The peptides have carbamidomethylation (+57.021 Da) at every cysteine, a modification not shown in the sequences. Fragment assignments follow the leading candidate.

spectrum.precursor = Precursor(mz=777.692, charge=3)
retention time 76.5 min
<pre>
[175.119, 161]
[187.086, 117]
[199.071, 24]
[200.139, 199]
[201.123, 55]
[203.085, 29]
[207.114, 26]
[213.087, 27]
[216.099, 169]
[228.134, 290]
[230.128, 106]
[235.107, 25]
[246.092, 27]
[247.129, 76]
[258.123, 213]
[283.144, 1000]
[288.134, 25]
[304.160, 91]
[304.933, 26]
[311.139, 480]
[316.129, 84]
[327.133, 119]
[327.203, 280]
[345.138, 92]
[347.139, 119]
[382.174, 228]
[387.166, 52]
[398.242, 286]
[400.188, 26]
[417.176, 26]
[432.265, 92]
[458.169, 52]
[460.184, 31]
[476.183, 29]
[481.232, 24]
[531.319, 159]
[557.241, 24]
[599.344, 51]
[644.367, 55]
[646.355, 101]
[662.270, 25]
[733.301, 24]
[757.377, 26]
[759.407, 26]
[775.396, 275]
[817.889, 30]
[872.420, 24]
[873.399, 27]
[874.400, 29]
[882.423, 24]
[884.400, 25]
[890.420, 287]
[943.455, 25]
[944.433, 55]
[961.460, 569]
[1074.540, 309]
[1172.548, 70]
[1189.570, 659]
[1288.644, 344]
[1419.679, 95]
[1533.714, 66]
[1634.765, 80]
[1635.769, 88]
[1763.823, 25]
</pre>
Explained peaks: y1 +R (175.119), y2 +E (304.160), y4 +VK (531.319), y5 +D (646.355), y6 +E (775.396), y7 +D (890.420), y8 +A (961.460), y8 2+ (481.232), y9 +I (1074.540), y10 +D (1189.570), y11 +V (1288.644), y12 +M (1419.679), y13 +N (1533.714), y14 +T (1634.765), y14 2+ (817.889), y15 +E (1763.823), y15 2+ (882.423), b2 +FY (311.139), b3 +A (382.174), y6-H2O (757.377), y7-H2O (872.420), y7-NH3 (873.399), y8-H2O (943.455), y8-NH3 (944.433), y10-NH3 (1172.548), a2 (283.144), int(YA-CO) (207.114), int(TN) (216.099), int(AW-CO) (230.128), int(YA) (235.107), int(NM) (246.092), int(AW) (258.123), int(WE-CO) (288.134), int(WE) (316.129), int(ETN-H2O) (327.133), int(ETN) (345.138), int(TNM) (347.139), int(AWE) (387.166), int(WET) (417.176), int(NMVD) (460.184), int(ETNM) (476.183), y7-NH3 iso1 (874.400), y14 iso1 (1635.769)
Peptide call: FYAWETNMVDIADEDVKER
Assignment confidence: confident, 99%
Modified residues: none | Chemical formula: C103H151N25O35S | Matched intensity: 78% | Cleavages seen: 16 of 18 | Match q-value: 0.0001 | Source protein: Uncharacterized protein (DPMN_117771, A0A9D4JPL9) | Protein's organism: Dreissena polymorpha | Measured neutral mass: 2330.054 Da | Order not shown by the fragments: F1-Y2, V16-K17

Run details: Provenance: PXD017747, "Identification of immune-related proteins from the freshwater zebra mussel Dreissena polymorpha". The biological material was derived from Dreissena polymorpha. Proteolysis was carried out with trypsin. Measured on Q Exactive HF.